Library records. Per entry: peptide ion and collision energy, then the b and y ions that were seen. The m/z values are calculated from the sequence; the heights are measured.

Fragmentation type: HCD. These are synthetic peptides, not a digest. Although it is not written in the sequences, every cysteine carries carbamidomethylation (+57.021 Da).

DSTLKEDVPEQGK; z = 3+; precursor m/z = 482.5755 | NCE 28
147.113:30 = y1
203.066:70 = b2
204.134:20 = y2
279.648:759 = y5 2+
304.114:20 = b3
332.193:90 = y3
395.185:30 = b7 2+
417.198:20 = b4
461.235:90 = y4
515.264:80 = y9 2+
558.288:999 = y5
571.806:50 = y10 2+
622.330:170 = y11 2+
657.357:30 = y6
665.846:10 = y12 2+
674.336:40 = b6
789.362:549 = b7
888.431:90 = b8
901.426:30 = y8

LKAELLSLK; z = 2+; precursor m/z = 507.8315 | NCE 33
147.113:150 = y1
242.186:130 = b2
260.197:70 = y2
313.223:30 = b3
347.229:160 = y3
442.266:30 = b4
451.289:360 = y8 2+
460.313:90 = y4
555.350:20 = b5
573.397:100 = y5
668.434:10 = b6
702.440:150 = y6
755.466:70 = b7
773.477:999 = y7
868.550:10 = b8
901.572:90 = y8

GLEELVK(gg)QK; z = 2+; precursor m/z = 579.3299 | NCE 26
147.113:140 = y1
171.113:539 = b2
275.171:190 = y2
300.155:240 = b3
365.235:40 = y5 2+
429.198:330 = b4
429.756:20 = y6 2+
494.277:320 = y7 2+
517.309:899 = y3
542.282:280 = b5
550.819:160 = y8 2+
616.378:999 = y4
641.350:210 = b6
729.462:679 = y5
858.504:749 = y6
883.488:120 = b7
987.547:589 = y7
1011.547:80 = b8

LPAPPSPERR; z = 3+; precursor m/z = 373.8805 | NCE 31
166.114:20 = y2 2+
175.119:140 = y1
211.144:40 = b2
279.161:20 = y4 2+
322.677:30 = y5 2+
331.220:50 = y2
371.204:310 = y6 2+
419.730:999 = y7 2+
455.249:320 = y8 2+
503.775:140 = y9 2+
557.315:30 = y4
644.347:30 = y5
741.400:130 = y6
838.453:20 = y7

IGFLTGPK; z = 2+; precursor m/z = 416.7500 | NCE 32
147.113:90 = y1
171.113:130 = b2
244.166:240 = y2
301.187:330 = y3
318.181:50 = b3
402.235:330 = y4
515.319:180 = y5
662.387:260 = y6
719.409:999 = y7

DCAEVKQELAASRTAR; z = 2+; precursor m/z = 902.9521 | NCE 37
175.119:559 = y1
246.156:100 = y2
276.065:699 = b2
347.102:599 = b3
347.204:130 = y3
423.251:40 = y8 2+
476.145:659 = b4
551.802:50 = y10 2+
575.213:70 = b5
590.337:40 = y5
615.849:250 = y11 2+
665.383:350 = y12 2+
729.905:50 = y13 2+
732.411:80 = y7
765.423:100 = y14 2+
831.367:110 = b7
845.439:999 = y15 2+
960.409:50 = b8
974.538:120 = y9
1102.596:110 = y10
1230.691:90 = y11

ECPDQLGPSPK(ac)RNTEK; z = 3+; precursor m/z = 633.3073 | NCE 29
147.113:30 = y1
276.155:10 = y2
290.081:180 = b2
457.756:40 = y7 2+
501.272:10 = y8 2+
549.799:80 = y9 2+
578.309:350 = y10 2+
634.852:140 = y11 2+
647.347:10 = y5
698.881:150 = y12 2+
756.394:110 = y13 2+
804.921:999 = y14 2+
914.505:40 = y7
1098.590:50 = y9
1155.612:80 = y10
1268.696:20 = y11

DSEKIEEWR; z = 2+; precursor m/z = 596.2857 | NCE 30
175.119:160 = y1
203.066:110 = b2
332.109:50 = b3
361.198:470 = y2
430.735:360 = y6 2+
460.204:70 = b4
490.241:220 = y3
495.256:150 = y7 2+
538.772:390 = y8 2+
573.288:190 = b5
619.283:729 = y4
702.330:60 = b6
732.367:999 = y5
831.373:120 = b7
860.462:370 = y6
989.505:130 = y7

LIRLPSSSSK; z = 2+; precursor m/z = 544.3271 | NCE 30
147.113:999 = y1
227.175:681 = b2
234.145:623 = y2
321.177:259 = y3
383.277:270 = b3
408.209:71 = y4
427.758:71 = b8 2+
431.243:59 = y8 2+
487.785:118 = y9 2+
496.361:376 = b4
592.294:552 = y6
705.378:129 = y7
767.477:306 = b7
854.509:552 = b8
941.541:540 = b9

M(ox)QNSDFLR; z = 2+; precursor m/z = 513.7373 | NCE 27
175.119:200 = y1
276.101:330 = b2
288.203:210 = y2
390.144:90 = b3
435.271:240 = y3
477.176:30 = b4
550.298:150 = y4
592.203:40 = b5
637.330:460 = y5
739.272:20 = b6
751.373:999 = y6
852.356:10 = b7
879.432:150 = y7